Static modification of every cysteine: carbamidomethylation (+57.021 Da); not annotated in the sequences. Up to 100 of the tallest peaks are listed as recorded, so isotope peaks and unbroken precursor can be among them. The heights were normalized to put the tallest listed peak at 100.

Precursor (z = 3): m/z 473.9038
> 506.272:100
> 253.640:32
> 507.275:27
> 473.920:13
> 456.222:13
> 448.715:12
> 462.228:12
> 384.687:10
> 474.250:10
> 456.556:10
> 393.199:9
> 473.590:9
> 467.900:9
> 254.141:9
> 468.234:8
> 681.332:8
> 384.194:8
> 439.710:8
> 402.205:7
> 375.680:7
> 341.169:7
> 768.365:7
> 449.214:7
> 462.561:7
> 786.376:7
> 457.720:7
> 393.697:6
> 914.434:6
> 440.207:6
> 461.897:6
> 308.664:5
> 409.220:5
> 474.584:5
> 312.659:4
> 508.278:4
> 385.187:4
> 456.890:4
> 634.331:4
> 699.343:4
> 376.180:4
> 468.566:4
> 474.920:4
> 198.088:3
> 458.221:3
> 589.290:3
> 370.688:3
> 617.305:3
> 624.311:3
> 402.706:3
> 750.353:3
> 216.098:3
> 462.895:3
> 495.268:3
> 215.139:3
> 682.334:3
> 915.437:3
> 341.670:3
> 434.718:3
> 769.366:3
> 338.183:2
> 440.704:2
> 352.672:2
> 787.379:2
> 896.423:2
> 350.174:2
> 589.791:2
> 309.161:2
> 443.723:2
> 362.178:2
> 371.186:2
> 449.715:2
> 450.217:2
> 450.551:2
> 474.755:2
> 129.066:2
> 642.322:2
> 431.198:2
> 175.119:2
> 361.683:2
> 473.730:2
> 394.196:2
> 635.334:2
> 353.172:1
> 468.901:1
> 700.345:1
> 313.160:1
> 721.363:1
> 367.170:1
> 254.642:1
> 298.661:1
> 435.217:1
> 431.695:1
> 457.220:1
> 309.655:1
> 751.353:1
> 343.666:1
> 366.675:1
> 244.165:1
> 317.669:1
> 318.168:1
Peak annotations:
175.119: y1
338.183: y2
409.220: y3
506.272: y4
253.640: y4++
634.331: y5
317.669: y5++
721.363: y6
589.290: y10++
642.322: b5
699.343: b6
350.174: b6++
786.376: b7
914.434: b8
457.720: b8++
617.305: y5-NH3
352.672: y6-NH3++
495.268: b4-H2O
624.311: b5-H2O
312.659: b5-H2O++
681.332: b6-H2O
341.169: b6-H2O++
768.365: b7-H2O
384.687: b7-H2O++
896.423: b8-H2O
448.715: b8-H2O++
215.139: a2
467.900: precursor-H2O+++
198.088: int SQ-H2O
216.098: int SQ
254.141: y4++ isotope
254.642: y4++ 2nd isotope
313.160: b5-H2O++ isotope
341.670: b6-H2O++ isotope
353.172: y6-NH3++ isotope
385.187: b7-H2O++ isotope
449.214: b8-H2O++ isotope
449.715: b8-H2O++ 2nd isotope
450.217: b8-H2O++ 3rd isotope
458.221: b8++ isotope
468.234: precursor-H2O+++ isotope
468.566: precursor-H2O+++ 2nd isotope
468.901: precursor-H2O+++ 3rd isotope
507.275: y4 isotope
508.278: y4 2nd isotope
589.791: y10++ isotope
635.334: y5 isotope
682.334: b6-H2O isotope
700.345: b6 isotope
769.366: b7-H2O isotope
787.379: b7 isotope
915.437: b8 isotope
Top hit: EIRNEGSQPAYR
ID confidence: almost certain
Mods: none
Neutral mass: 1418.690 Da

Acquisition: Conditions of this sample: run type: standard. Fragmentation by HCD. Sample: chemically synthesised peptides.